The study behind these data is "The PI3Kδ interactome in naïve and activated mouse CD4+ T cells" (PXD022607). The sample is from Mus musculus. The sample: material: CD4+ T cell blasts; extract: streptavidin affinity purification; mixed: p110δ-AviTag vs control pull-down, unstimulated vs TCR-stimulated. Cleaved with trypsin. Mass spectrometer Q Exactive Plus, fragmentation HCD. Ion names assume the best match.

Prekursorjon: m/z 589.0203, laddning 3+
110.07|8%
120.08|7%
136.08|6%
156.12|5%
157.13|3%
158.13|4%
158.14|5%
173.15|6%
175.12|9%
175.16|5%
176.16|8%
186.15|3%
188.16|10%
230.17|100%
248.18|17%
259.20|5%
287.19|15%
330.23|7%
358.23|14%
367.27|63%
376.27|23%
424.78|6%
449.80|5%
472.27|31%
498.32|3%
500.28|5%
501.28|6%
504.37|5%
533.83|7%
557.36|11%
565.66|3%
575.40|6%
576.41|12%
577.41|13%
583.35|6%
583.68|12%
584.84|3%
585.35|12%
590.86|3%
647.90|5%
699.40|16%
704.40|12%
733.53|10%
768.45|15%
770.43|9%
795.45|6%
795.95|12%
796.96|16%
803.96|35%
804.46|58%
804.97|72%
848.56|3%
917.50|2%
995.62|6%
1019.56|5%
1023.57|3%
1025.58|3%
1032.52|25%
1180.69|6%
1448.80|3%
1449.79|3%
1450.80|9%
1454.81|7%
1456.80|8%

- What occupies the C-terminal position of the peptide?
  K, lysine.

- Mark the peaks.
  376.27: y1 +K[+229.1629]
733.53: y2 +K[+229.1629]
367.27: y2^2+
848.56: y3 +D
424.78: y3^2+
995.62: y4 +F
498.32: y4^2+
533.83: y5^2+ +A
1180.69: y6 +N
590.86: y6^2+
287.19: b1 +[+229.1629]-G
358.23: b2 +A
472.27: b3 +N
585.35: b4 +I
699.40: b5 +N
770.43: b6 +A
917.50: b7 +F
1032.52: b8 +D
259.20: a1
330.23: a2
557.36: a4
583.35: prec-NH3^3+
120.08: immonium F
230.17: intact tag
583.68: prec-NH3^3+ M+1

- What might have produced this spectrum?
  {"[+229.1629]-GANINAFDK[+229.1629]K[+229.1629]": "very strong, 99%"}

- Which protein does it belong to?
  Serine/threonine-protein phosphatase 6 regulatory ankyrin repeat subunit A (Ankrd28, Q505D1), residues 163 to 172; it is shared, with other genes numbering 1.

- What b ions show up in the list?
  b1, b2, b3, b4, b5, b6, b7 and b8.

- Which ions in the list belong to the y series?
  y1, y2, y3, y4, y5 and y6.